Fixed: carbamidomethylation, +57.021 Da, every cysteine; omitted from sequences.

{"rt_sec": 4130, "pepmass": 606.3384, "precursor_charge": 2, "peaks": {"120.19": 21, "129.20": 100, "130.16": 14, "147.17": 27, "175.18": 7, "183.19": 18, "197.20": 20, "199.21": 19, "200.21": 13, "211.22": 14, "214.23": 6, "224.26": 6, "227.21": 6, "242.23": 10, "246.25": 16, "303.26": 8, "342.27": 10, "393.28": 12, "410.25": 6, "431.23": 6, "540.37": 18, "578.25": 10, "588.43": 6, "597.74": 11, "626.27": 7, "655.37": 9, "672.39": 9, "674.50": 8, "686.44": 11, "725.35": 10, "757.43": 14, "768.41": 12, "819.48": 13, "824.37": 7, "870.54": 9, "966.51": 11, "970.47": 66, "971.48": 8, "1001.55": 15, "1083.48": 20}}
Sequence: KISDIDFFVK
Probability correct: 0.99
Modifications: none; Elemental formula: C58H90N12O16; Monoisotopic mass: 1210.6598 Da; Mass error: +2.0 ppm; Intensity explained: 60%; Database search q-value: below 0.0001; Species: Salmonella phage; Observed mass: 1210.662 Da
Peak annotations: y_1-H2O = 129.20; y_8 = 970.47; y_1 = 147.17; immonium F = 120.19; y_9 = 1083.48; y_4 = 540.37; y_2 = 246.25; b_7 = 819.48; y_3 = 393.28; y_6 = 768.41; b_8 = 966.51; b_2 = 242.23; y_5 = 655.37; b_6 = 672.39; y_8 M+1 = 971.48; b_7++ = 410.25; b_2-H2O = 224.26; a_2 = 214.23

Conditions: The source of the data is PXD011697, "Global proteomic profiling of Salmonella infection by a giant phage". The sample material stems from Salmonella phage SPN3US. Sample conditions: material: cells; medium: M9CA medium with glucose. Proteolytic enzyme: trypsin. The peptides were measured on Orbitrap Fusion Lumos. The fragment scans are low resolution (about ±0.5 m/z).